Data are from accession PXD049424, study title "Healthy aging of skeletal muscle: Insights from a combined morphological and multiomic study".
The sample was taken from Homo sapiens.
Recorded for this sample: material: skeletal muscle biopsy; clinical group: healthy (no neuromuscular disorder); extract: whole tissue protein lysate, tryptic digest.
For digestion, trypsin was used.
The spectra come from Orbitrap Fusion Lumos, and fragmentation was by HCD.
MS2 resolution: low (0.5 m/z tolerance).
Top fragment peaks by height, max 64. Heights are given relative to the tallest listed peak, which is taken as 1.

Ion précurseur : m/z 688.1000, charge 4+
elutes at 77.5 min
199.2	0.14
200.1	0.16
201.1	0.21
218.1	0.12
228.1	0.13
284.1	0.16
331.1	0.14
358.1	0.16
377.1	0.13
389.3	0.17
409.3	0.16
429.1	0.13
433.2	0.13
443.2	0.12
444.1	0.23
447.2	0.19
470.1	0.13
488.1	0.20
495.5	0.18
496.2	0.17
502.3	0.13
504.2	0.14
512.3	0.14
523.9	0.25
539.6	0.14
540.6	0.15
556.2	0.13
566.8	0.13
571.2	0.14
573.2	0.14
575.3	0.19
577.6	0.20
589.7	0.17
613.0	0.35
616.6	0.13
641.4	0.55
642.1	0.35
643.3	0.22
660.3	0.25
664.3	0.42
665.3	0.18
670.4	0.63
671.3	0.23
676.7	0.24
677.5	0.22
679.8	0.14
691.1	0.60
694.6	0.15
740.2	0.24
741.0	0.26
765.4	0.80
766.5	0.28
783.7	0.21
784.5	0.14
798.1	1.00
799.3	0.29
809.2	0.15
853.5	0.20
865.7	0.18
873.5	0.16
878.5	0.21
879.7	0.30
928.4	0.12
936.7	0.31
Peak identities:
389.3 y3 +LEK
664.3 y5 +GW[Dioxidation]
765.4 y6 +T
878.5 y7 +I
201.1 b2 +AE
556.2 b5 +AHF
853.5 b8 +ALI
613.0 b11++ +HYA
641.4 b12++ +G
691.1 b13++ +V
798.1 b15++ +VD
879.7 b16++ +Y
936.7 b17++ +N
665.3 y5 isotope
766.5 y6 isotope
Sequences that fit:
* AEAHFALIHYAGVVDYNITGW[Dioxidation]LEK (80%)
Observed mass: 2748.371 Da